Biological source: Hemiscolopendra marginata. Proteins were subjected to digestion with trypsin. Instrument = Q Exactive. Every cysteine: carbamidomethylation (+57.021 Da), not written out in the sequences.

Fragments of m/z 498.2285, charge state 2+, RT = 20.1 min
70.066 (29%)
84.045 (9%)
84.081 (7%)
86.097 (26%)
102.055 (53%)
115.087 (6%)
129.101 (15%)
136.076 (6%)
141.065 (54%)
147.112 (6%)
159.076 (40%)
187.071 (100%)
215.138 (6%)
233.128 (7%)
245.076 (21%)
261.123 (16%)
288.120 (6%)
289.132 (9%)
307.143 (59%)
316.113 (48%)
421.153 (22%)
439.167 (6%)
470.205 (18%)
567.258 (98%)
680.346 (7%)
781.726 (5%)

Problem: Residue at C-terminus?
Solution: Lysine (K).

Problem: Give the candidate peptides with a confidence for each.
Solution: ADELPYCK - high, 99%

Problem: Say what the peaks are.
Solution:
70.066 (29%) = immonium P
84.045 (9%) = immonium E-H2O
84.081 (7%) = immonium K-NH3
86.097 (26%) = immonium L/I
102.055 (53%) = immonium E
115.087 (6%) = ?
129.101 (15%) = y(1)-H2O
136.076 (6%) = immonium Y
141.065 (54%) = ?
147.112 (6%) = y(1)
159.076 (40%) = a(2)
187.071 (100%) = b(2)
215.138 (6%) = ?
233.128 (7%) = int. PY-CO
245.076 (21%) = int. DE
261.123 (16%) = int. PY
288.120 (6%) = a(3)
289.132 (9%) = y(2)-H2O
307.143 (59%) = y(2)
316.113 (48%) = b(3)
421.153 (22%) = int. PYC
439.167 (6%) = ?
470.205 (18%) = y(3)
567.258 (98%) = y(4)
680.346 (7%) = y(5)
781.726 (5%) = ?

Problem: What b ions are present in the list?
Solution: b2 and b3.

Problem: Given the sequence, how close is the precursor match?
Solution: Error in ppm: -0.5 (calculated m/z 498.2288).